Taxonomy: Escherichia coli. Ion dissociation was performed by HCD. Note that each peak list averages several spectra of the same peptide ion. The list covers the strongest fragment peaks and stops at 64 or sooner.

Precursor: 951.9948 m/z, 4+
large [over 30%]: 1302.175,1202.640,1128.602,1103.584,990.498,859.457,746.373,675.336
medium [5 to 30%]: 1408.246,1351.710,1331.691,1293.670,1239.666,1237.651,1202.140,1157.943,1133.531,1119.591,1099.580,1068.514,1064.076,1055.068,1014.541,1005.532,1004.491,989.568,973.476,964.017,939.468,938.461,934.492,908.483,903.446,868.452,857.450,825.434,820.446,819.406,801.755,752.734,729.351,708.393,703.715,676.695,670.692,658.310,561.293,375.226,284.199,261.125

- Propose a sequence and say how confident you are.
  VSEGQTVRLEKLDIATGETVEFAEVLMIANGEEVK, probability 99%

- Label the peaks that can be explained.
  y_3+ = 375.23, y_5+ = 561.29, y_6-NH3+ = 658.31, y_6+ = 675.34, b_19+++ = 676.70, y_7-NH3+ = 729.35, y_7+ = 746.37, b_21+++ = 752.73, b_22+++ = 801.76, b_23+++ = 825.43, b_8+ = 857.45, y_8+ = 859.46, b_24+++ = 868.45, b_18++ = 964.02, y_9-NH3+ = 973.48, y_9+ = 990.50, b_19-H2O++ = 1005.53, b_19++ = 1014.54, b_20-H2O++ = 1055.07, b_20++ = 1064.08, b_10+ = 1099.58, y_10+ = 1103.58, b_21-H2O++ = 1119.59, b_21++ = 1128.60, b_22++ = 1202.14, b_22++ isotope = 1202.64, b_23++ = 1237.65, b_24-NH3++ = 1293.67, b_24++ = 1302.18, y_12+ = 1331.69, b_25++ = 1351.71, b_26++ = 1408.25